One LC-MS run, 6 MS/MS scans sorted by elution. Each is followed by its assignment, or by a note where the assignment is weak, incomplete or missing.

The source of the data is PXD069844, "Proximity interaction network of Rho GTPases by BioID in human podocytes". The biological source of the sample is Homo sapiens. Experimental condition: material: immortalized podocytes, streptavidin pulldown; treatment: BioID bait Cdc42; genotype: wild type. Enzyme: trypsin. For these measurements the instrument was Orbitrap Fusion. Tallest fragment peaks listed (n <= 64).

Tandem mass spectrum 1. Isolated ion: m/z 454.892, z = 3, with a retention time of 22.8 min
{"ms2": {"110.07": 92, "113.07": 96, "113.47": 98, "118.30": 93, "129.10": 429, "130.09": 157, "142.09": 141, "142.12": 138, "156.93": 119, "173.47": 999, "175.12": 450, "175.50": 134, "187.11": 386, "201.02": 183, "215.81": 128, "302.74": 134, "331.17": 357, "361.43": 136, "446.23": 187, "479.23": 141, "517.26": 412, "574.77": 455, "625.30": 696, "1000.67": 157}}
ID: ITDK[+58.0055]ADTNRDR
Assignment confidence: moderate, 70%
Alternative assignments: something unlisted, very low, 30%
Ion assignments: 175.12 y1 | 331.17 y5²⁺ | 517.26 y8²⁺ | 574.77 y9²⁺ | 625.30 y10²⁺

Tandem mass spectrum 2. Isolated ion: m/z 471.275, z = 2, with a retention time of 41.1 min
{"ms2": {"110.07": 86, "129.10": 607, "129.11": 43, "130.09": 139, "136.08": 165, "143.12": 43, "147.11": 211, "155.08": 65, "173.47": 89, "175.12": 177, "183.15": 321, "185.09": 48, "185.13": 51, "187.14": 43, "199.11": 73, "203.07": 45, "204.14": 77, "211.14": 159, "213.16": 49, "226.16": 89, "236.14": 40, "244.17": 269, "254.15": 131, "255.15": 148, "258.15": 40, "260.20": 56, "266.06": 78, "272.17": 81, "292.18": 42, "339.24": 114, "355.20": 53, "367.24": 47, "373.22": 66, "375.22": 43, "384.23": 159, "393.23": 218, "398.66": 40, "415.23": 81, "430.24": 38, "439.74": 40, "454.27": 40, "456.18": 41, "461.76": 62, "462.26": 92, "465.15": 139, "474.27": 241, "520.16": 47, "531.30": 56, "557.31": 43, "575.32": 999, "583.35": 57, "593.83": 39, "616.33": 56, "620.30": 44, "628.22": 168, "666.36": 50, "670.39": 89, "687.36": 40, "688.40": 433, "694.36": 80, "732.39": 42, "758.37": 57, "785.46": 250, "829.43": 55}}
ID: K[+27.9949]PLTTTPR
Assignment confidence: low, 45%
Alternative assignments: [+27.9949]-KPLTTTPR, low, 45%
Too few site-determining ions to place the modification firmly.
Ion assignments, assuming the first: 129.10 a1 | 129.11 R immonium | 175.12 y1 | 183.15 int PL-CO | 199.11 int TP | 211.14 int PL | 226.16 a2 | 236.14 b2-H2O | 254.15 b2 | 255.15 y2-NH3 | 272.17 y2 | 339.24 a3 | 367.24 b3 | 373.22 y3 | 384.23 y7-H2O²⁺ | 393.23 y7²⁺ | 474.27 y4 | 557.31 y5-H2O | 575.32 y5 | 670.39 y6-H2O | 688.40 y6 | 785.46 y7

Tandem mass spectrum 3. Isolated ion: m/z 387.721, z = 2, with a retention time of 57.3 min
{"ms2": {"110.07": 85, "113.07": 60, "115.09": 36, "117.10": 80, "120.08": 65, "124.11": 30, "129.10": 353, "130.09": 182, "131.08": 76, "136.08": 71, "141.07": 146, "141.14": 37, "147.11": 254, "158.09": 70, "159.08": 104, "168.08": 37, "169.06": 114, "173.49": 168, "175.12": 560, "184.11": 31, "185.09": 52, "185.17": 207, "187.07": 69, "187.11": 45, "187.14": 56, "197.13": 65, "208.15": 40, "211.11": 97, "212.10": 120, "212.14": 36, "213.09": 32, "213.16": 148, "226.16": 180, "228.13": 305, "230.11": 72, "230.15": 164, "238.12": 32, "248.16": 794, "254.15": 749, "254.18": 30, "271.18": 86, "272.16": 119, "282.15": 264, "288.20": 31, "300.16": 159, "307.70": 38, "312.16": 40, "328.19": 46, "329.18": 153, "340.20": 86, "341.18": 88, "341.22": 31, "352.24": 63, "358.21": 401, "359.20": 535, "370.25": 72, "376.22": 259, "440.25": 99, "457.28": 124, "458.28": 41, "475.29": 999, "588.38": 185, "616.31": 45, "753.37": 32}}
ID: [+27.9949]-GTLVQTK
Assignment confidence: moderate, 80%
Alternative assignments: GT[+27.9949]LVQTK, very low, 5%; something unlisted, very low, 15%
Too few site-determining ions to place the modification firmly.
Ion assignments, assuming the first: 129.10 y1-H2O | 130.09 y1-NH3 | 147.11 y1 | 159.08 a2 | 169.06 b2-H2O | 185.17 int LV-CO | 187.07 b2 | 212.10 int QT-H2O | 213.16 int LV | 228.13 int VQ | 230.11 int QT | 230.15 y2-H2O | 248.16 y2 | 272.16 a3 | 282.15 b3-H2O | 300.16 b3 | 329.18 int VQT | 358.21 y3-H2O | 359.20 y3-NH3 | 376.22 y3 | 457.28 y4-H2O | 475.29 y4 | 588.38 y5

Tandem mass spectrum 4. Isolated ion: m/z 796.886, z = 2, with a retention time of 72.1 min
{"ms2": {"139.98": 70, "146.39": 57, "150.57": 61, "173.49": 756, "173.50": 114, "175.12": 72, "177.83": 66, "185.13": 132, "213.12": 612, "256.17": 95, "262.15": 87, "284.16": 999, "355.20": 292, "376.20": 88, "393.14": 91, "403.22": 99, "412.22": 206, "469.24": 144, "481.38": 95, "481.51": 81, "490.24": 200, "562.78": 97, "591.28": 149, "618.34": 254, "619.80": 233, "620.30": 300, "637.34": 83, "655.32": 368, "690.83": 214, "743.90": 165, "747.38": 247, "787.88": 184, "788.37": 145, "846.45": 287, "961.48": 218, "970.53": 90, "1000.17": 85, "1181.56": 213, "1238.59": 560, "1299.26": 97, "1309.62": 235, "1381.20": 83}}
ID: [+27.9949]-ALAAGGYDVEKNNSR
Assignment confidence: high, 90%
Ion assignments: 175.12 y1 | 185.13 a2 | 213.12 b2 | 256.17 a3 | 262.15 y2 | 284.16 b3 | 355.20 b4 | 376.20 y3 | 393.14 int GGYD | 412.22 b5 | 469.24 b6 | 490.24 y4 | 562.78 y9²⁺ | 591.28 y10²⁺ | 618.34 y5 | 619.80 y11²⁺ | 620.30 y11²⁺ isotope | 655.32 y12²⁺ | 690.83 y13²⁺ | 747.38 y6 | 787.88 precursor-H2O²⁺ | 788.37 precursor-NH3²⁺ | 846.45 y7 | 961.48 y8 | 1181.56 y10 | 1238.59 y11 | 1309.62 y12

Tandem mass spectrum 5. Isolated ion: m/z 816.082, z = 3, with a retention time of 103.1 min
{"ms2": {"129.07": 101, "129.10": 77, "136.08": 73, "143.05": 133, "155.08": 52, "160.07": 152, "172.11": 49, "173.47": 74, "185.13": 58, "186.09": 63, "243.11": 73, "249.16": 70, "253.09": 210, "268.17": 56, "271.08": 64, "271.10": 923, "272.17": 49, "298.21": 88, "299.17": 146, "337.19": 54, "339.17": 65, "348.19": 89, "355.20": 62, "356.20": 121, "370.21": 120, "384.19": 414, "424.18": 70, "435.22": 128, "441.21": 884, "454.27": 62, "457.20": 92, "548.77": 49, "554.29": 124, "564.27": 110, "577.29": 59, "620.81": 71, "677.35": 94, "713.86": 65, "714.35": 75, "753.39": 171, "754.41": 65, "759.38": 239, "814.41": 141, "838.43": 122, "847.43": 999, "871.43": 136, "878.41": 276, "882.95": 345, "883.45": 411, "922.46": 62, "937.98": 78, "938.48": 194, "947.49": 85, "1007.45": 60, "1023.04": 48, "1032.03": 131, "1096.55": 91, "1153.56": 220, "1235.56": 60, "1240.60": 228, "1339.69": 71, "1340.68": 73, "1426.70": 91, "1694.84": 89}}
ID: [+27.9949]-GGQIGLQAPGLSVSGPQGHLESGSGK
Assignment confidence: high, 90%
Ion assignments: 129.10 y1-H2O | 143.05 b2 | 155.08 int PG | 186.09 int GQ | 243.11 a3 | 253.09 b3-H2O | 268.17 int PGL | 271.10 b3 | 299.17 int GQI | 348.19 y4 | 355.20 int PGLS | 356.20 a4 | 370.21 int GLQA | 384.19 b4 | 424.18 b5-NH3 | 435.22 y5 | 441.21 b5 | 454.27 int PGLSV | 548.77 y11²⁺ | 554.29 b6 | 564.27 y6 | 577.29 y12²⁺ | 620.81 y13²⁺ | 677.35 y7 | 713.86 y15²⁺ | 714.35 y15²⁺ isotope | 753.39 b8 | 814.41 y8 | 838.43 y18-H2O²⁺ | 847.43 y18²⁺ | 871.43 y9 | 882.95 y19²⁺ | 883.45 y19²⁺ isotope | 937.98 y20-H2O²⁺ | 938.48 y20-NH3²⁺ | 1023.04 y22-H2O²⁺ | 1032.03 y22²⁺ | 1096.55 y11 | 1153.56 y12 | 1240.60 y13 | 1339.69 y14 | 1426.70 y15

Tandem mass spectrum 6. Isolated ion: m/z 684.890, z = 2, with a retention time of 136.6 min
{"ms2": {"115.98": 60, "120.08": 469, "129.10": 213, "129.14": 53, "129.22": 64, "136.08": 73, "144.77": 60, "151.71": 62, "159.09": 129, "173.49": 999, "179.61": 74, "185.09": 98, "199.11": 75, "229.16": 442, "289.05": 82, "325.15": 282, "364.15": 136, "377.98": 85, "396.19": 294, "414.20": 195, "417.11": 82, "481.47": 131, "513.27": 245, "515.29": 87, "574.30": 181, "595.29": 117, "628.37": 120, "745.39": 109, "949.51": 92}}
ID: [+27.9949]-LGGSAVISLEGKPL
Assignment confidence: low, 40%
Alternative assignments: something unlisted, low, 60%
Ion assignments: 199.11 b2 | 229.16 y2 | 325.15 b4-H2O | 396.19 b5-H2O | 414.20 b5 | 513.27 b6